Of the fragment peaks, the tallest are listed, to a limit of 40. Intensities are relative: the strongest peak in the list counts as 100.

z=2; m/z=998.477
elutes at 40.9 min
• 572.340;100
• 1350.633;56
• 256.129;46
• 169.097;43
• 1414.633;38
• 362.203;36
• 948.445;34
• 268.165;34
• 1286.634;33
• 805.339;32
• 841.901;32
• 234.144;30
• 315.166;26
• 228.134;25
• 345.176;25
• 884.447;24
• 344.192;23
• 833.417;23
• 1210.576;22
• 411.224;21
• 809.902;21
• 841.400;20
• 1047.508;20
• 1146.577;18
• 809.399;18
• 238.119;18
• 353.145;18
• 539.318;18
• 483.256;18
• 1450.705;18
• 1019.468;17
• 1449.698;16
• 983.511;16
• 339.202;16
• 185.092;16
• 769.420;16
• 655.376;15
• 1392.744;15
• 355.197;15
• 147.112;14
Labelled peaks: 147.112 y1; 169.097 internal PA; 185.092 internal SP; 228.134 b2; 234.144 y2; 238.119 internal SPA-18; 256.129 internal SPA; 268.165 internal PAV; 315.166 b3; 339.202 internal PIQ; 344.192 y3-18; 345.176 y3-17; 355.197 internal SPAV; 362.203 y3; 483.256 b5; 572.340 y5; 655.376 y6-64; 769.420 y7-64; 809.399 y15-64^2; 809.902 y15-64^2+i; 833.417 y7; 841.400 y15^2; 841.901 y15^2+i; 884.447 y8-64; 948.445 y8; 983.511 y9-64; 1047.508 y9; 1146.577 y10-64; 1210.576 y10; 1350.633 y12-64; 1414.633 y12; 1449.698 y13-64; 1450.705 y13-64+i
Putative peptide: INSPAVGM[+15.9949]YVDNM[+15.9949]PIQSK (confidence 0.99)
Elemental formula: C85H138N22O29S2
Monoisotopic mass: 1994.9441 Da
Bond coverage: 12 of 17
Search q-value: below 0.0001
Measured neutral mass: 1994.939 Da
Order not shown by the fragments: I1-N2, P4-A5, G7-M8, N12-M13, P14-I15

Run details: The sample under study is from Prevotella intermedia ATCC 25611 = DSM 20706. The sample: strain: ATCC 25611. Peptides were generated by digestion with trypsin. Which instrument? Orbitrap Fusion Lumos.